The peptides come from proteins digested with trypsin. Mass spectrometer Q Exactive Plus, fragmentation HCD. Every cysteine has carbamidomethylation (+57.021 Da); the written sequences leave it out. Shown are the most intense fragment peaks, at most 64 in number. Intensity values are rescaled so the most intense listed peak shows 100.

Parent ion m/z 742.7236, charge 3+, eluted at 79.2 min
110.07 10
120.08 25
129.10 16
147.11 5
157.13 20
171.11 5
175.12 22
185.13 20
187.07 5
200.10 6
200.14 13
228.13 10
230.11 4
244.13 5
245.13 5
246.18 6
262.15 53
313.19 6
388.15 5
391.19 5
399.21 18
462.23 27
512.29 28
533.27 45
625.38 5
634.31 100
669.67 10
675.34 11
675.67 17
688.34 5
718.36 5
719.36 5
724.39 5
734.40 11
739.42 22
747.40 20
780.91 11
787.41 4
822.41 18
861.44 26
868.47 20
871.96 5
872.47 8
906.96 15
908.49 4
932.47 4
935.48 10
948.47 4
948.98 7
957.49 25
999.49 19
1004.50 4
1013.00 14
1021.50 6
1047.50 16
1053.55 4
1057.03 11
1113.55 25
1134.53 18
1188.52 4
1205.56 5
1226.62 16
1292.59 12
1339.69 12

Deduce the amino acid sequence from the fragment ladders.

Precursor record: m/z 742.7236 | charge 3+ | neutral mass 2225.149 Da.

y series, C-terminal end first, starting from the mass of water plus a proton (19.018):
y1 175.12: +156.10 = R
y2 262.15: +87.03 = S
y3 399.21: +137.06 = H
y4 512.29: +113.08 = L/I
y5 625.38: +113.09 = L/I
y6 739.42: +114.04 = N
y7 868.47: +129.05 = E
y8 999.49: +131.02 = M
y9 1113.55: +114.06 = N
y10 1226.62: +113.07 = L/I
y11 1339.69: +113.07 = L/I
Intact peptide (MH+) less the final y ion: 886.47 = a gap (residues unknown)

b ions in order from the N-terminus, measured from a proton (1.007):
b2 185.13: +184.12 = a gap consistent with A + L/I
b3 313.19: +128.06 = Q

The complement of y 1339.69 lies 574.28 from b 313.19: a gap (residues unknown)

That gives <gap 184.12>Q<gap 574.28>LLNMENLLHSR; these steps do not settle the rest. L is written for L/I.

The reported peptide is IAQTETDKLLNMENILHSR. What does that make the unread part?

184.12 = IA (calculated 184.121)
574.28 = TETDK (calculated 574.260)
The peptide's calculated mass is 2225.147 Da.

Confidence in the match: almost certain
Assignments:
262.15	y2
512.29	y4
1113.55	y9
957.49	y16++
739.42	y6
175.12	y1
868.47	y7
157.13	a2
185.13	b2
999.49	y8
399.21	y3
1226.62	y10
906.96	y15++
1013.00	y17-NH3++
200.14	int. LN-CO
1339.69	y11
734.40	y12++
1057.03	y18++
228.13	int. LN
110.07	imm. H
948.98	y16-NH3++
313.19	b3
200.10	int. AQ
245.13	y2-NH3
244.13	int. DK
625.38	y5
948.47	y16-H2O++
230.11	int. QT
Likely interfering peptide: LEHTINNLSASGENLTAAESR [z=3] - y3 391.19, y4 462.23, y5 533.27, y6 634.31, y7 747.40, b7 822.41, y8 861.44, y10 1047.50, y11 1134.53